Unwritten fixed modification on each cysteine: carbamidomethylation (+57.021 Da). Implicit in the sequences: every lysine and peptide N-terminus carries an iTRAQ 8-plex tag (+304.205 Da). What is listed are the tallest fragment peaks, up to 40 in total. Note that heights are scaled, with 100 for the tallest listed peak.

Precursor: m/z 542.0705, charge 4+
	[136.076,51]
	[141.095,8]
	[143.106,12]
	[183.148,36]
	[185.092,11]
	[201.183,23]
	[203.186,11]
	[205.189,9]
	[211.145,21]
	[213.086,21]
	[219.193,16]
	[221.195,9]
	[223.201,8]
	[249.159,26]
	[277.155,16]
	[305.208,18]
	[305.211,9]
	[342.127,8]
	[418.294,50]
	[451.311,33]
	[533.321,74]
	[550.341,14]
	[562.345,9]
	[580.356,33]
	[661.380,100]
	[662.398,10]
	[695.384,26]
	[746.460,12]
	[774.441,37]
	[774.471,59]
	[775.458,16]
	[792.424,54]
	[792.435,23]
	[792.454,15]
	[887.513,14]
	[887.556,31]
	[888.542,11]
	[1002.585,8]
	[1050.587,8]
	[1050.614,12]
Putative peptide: LDQLIYIPLPDEK
ID confidence: 99%
Modifications: only the fixed ones; Formula: C87[13C]14H165N21[15N]2O28; Calculated monoisotopic mass: 2164.2605 Da; Explained intensity: 70%; Bond coverage: 11 of 12; From protein: Transitional endoplasmic reticulum ATPase (VCP, A0ABI7XMA1); Position in protein: 632-644; Protein's organism: Felis catus; Observed mass: 2164.253 Da
Annotation:
  661.380 b3+
  533.321 b2+
  774.471 b4+
  136.076 imm(Y)
  418.294 b1+
  183.148 internal IP-CO
  451.311 y1+
  580.356 y2+
  887.556 b5+
  249.159 internal IY-CO
  695.384 y3+
  792.435 y4+
  211.145 internal IP
  213.086 internal PD
  277.155 internal IY
  887.513 y5-H2O+
  1050.614 b6+
  185.092 internal PD-CO
  562.345 y2-H2O+
  305.211 cleaved tag
  1002.585 y6+
  342.127 internal PDE

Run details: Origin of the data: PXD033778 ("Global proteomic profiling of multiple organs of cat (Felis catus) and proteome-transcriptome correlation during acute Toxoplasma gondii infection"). Source organism: Felis catus. Recorded for this sample: time: 7 days post-infection. Cleaved with trypsin. Run on TripleTOF 5600.